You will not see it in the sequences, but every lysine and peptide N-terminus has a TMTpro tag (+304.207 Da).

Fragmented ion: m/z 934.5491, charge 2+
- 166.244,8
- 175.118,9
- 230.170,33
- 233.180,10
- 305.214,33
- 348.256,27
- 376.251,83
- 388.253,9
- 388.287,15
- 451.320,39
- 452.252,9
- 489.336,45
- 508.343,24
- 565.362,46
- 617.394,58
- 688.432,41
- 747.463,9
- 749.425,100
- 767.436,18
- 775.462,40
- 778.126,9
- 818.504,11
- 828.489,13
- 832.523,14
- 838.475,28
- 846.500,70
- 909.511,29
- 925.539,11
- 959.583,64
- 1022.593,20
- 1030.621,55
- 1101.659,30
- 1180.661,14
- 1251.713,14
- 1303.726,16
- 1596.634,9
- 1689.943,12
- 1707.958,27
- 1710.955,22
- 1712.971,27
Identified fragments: {"y(1) +K": 451.320, "y(2) +G": 508.343, "y(3) +G": 565.362, "y(4) +W[+15.9949]": 767.436, "y(5) +A": 838.475, "y(6) +A": 909.511, "y(7) +L": 1022.593, "y(9) +SA": 1180.661, "b(1) +A": 376.251, "b(2) +L": 489.336, "b(3) +Q": 617.394, "b(4) +A": 688.432, "b(5) +S": 775.462, "b(6) +A": 846.500, "b(7) +L": 959.583, "b(8) +A": 1030.621, "b(9) +A": 1101.659, "b(10) +W[+15.9949]": 1303.726, "y(4)-H2O": 749.425, "b(6)-H2O": 828.489, "a(1)": 348.256, "a(5)": 747.463, "a(6)": 818.504, "parent-H2O²⁺": 925.539, "cleaved tag": 305.214}
Proposed sequence: ALQASALAAW[+15.9949]GGK
Certainty: 90%
Mods: oxidation on W10; Chemical formula: C72[13C]14H140N18[15N]4O23; Cleavages seen: 12 of 12; Protein: Fructose-bisphosphate aldolase B (Aldob, Q91Y97); Protein positions: 305-317; Protein's organism: Mus musculus; Precursor neutral mass: 1867.084 Da

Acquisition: The sample comes from Mus musculus. Protein cleavage by trypsin. Acquired on Orbitrap Fusion Lumos.